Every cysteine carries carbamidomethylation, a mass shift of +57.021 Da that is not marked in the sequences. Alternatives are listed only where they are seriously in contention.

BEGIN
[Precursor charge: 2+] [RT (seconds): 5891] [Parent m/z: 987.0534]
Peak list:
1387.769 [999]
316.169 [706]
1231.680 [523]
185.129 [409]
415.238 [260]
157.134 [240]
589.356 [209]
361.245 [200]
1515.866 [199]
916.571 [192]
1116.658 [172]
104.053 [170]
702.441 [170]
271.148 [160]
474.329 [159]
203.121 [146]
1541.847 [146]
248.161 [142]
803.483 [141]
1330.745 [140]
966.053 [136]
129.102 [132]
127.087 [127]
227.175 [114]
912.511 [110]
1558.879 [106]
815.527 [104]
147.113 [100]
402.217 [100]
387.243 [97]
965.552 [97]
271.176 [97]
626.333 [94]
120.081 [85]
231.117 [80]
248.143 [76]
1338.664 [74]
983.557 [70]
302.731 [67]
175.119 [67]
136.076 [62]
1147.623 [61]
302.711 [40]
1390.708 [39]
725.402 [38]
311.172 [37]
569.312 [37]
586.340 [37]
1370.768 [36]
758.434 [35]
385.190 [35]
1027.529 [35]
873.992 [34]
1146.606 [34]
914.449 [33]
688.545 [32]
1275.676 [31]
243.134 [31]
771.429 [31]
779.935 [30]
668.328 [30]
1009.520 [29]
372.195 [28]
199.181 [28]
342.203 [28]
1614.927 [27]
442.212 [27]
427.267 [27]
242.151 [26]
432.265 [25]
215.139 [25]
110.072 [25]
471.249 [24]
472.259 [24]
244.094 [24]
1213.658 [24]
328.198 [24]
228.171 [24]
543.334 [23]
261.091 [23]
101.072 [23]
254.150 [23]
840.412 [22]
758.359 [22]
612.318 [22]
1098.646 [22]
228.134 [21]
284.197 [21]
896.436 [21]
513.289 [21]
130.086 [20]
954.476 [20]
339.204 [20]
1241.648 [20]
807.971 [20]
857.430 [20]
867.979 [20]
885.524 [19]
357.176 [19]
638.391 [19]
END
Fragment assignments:
y1 +K 147.11
y2 +T 248.16
y3 +L 361.25
y4 +I 474.33
y5 +D 589.36
y6 +I 702.44
y7 +I 815.53
y8 +T 916.57
y10 +EA 1116.66
y11 +D 1231.68
y12 +V 1330.75
y13 +G 1387.77
y14 +K(carb) 1558.88
y14(2+) 779.94
b2 +AI 185.13
b3 +M 316.17
b4 +V 415.24
b5 +K(carb) 586.34
y1-18 129.10
y1-17 130.09
y10-18 1098.65
y11-18 1213.66
y14-17 1541.85
y14-17(2+) 771.43
b5-17 569.31
b6-17 626.33
b7-17 725.40
a2 157.13
a4 387.24
internal-II-28 199.18
internal-MV-28 203.12
internal-TI 215.14
internal-II 227.18
internal-MV 231.12
internal-VK(carb) 271.18
internal-VK(carb)G 328.20
internal-IID 342.20
internal-MVK(carb) 402.22
internal-VK(carb)GV 427.27
Imm-M 104.05
Possible identities:
- AIMVK(carb)GVDEATIIDILTK, 0.99
Modified residues: carbamylation on K5
Precursor error: +0.4 ppm
Explained intensity: 70%
Bonds covered: 15 of 17
Protein: Annexin A1 (ANXA1, P04083)
Residues: 54-71
Protein's organism: Homo sapiens
Order not fixed by the main ion series: A1-I2, E9-A10

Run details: The sample was obtained from Homo sapiens. Sample details: material: saliva; clinical group: healthy; fraction: 8. Protease: trypsin. Precursors were fragmented using HCD.